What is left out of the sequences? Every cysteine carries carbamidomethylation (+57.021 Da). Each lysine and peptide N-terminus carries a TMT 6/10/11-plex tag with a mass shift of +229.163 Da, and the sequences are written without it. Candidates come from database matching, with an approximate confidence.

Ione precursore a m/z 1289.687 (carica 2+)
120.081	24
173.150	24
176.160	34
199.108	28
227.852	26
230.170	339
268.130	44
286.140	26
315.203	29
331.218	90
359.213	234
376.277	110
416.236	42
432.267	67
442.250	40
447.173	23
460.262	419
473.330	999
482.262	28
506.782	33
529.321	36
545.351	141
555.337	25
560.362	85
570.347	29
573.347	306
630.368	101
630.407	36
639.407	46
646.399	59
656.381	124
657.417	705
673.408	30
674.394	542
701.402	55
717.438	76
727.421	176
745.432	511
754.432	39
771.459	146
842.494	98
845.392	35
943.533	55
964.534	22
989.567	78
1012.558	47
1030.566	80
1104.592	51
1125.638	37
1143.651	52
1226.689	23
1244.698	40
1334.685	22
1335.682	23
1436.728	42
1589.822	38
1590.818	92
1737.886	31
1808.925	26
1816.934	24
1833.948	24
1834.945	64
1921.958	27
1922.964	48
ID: ETITAPTSLTTEDFANPSPK
Probability correct: 0.99
Alternative assignments: none
PTMs: only the fixed ones; Elemental formula: C108[13C]8H186N24[15N]2O39; Bonds covered: 16 of 19; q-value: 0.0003; From protein: NADH dehydrogenase [ubiquinone] 1 beta subcomplex subunit 11, mitochondrial (NP15.6, Q9V3L7); Precursor neutral mass: 2577.359 Da; Order taken from the database: P6-T7, T11-E12, F14-A15
Fragment annotation: 120.081 (immonium F); 199.108 (int PT); 230.170 (tag ion); 268.130 (int PTS-H2O); 286.140 (int PTS); 331.218 (a1); 359.213 (b1); 376.277 (y1); 432.267 (a2); 442.250 (b2-H2O); 447.173 (int TTED); 460.262 (b2); 473.330 (y2); 545.351 (a3); 555.337 (b3-H2O); 560.362 (y3); 573.347 (b3); 639.407 (y4-H2O); 646.399 (a4); 656.381 (b4-H2O); 657.417 (y4); 674.394 (b4); 717.438 (a5); 727.421 (b5-H2O); 745.432 (b5); 754.432 (y5-NH3); 771.459 (y5); 943.533 (b7); 989.567 (y7); 1012.558 (b8-H2O); 1030.566 (b8); 1104.592 (y8); 1125.638 (b9-H2O); 1143.651 (b9); 1226.689 (b10-H2O); 1244.698 (b10); 1334.685 (y10); 1335.682 (y10+i); 1589.822 (b13); 1816.934 (y15-NH3); 1833.948 (y15); 1921.958 (b16); 1922.964 (b16+i)

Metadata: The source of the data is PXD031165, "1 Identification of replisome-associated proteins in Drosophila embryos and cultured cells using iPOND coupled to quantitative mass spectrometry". Organism of origin: Drosophila melanogaster. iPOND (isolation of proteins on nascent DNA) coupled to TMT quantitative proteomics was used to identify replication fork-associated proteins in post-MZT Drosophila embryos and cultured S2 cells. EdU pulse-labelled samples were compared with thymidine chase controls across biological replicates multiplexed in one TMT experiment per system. Recorded for this sample: extract: iPOND streptavidin pull-down of EdU-labelled nascent chromatin; multiplexed conditions: EdU pulse and thymidine chase replicates. Protease for the digest: trypsin. Fragmentation technique: HCD.